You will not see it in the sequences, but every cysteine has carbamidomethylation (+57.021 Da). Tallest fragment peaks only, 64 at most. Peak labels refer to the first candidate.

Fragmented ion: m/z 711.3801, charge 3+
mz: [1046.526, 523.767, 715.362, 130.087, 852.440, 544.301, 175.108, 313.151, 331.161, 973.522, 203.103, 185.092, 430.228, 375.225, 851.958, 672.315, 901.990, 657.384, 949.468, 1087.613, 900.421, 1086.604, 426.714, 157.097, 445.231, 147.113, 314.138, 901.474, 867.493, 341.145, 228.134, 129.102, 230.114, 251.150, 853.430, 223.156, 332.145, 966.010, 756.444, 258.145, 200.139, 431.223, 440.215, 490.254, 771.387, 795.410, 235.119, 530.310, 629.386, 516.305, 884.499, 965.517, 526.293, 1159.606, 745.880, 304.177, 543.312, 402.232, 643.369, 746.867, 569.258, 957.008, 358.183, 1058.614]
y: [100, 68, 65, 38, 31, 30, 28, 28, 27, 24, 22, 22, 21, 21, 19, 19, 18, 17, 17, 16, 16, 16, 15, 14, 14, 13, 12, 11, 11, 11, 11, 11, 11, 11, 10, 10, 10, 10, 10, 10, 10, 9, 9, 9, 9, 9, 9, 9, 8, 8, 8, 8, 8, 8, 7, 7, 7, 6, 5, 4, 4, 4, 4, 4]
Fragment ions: 1046.526 (y9), 523.767 (y9++), 715.362 (y6), 130.087 (y1-NH3), 175.108 (a2), 313.151 (b3-H2O), 331.161 (b3), 973.522 (b9), 203.103 (b2), 185.092 (b2-H2O), 430.228 (b4), 375.225 (y3), 851.958 (y15++), 949.468 (y8), 1087.613 (b10 M+1), 1086.604 (b10), 426.714 (y7++), 157.097 (int VG), 445.231 (int GHHI), 147.113 (y1), 314.138 (b3-NH3), 901.474 (y16++), 341.145 (int PQD), 228.134 (int QV), 129.102 (y1-H2O), 230.114 (int TQ), 251.150 (int HI), 223.156 (int HI-CO), 332.145 (int GHH), 966.010 (y17++ M+1), 258.145 (y2-H2O), 200.139 (int QV-CO), 440.215 (int PQDV), 490.254 (y4), 795.410 (y14++), 235.119 (int PH), 965.517 (y17++), 526.293 (b5-NH3), 1159.606 (y10), 745.880 (y13++), 543.312 (b5), 402.232 (a4), 569.258 (int PQDVE), 957.008 (y17-NH3++), 358.183 (y6++), 1058.614 (a10)
What it could be: {"TTQVLVGHHIPPHPQDVEK": 0.99}
Elemental formula: C95H150N28O28; Explained intensity: 78%; Bond coverage: 13 of 18; Protein's organism: Homo sapiens

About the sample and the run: The sample was sourced from Homo sapiens. Conditions of this sample: method: LC-MS/MS Q Exactive. The protein sample was treated with trypsin for digestion. MS/MS fragmentation: HCD.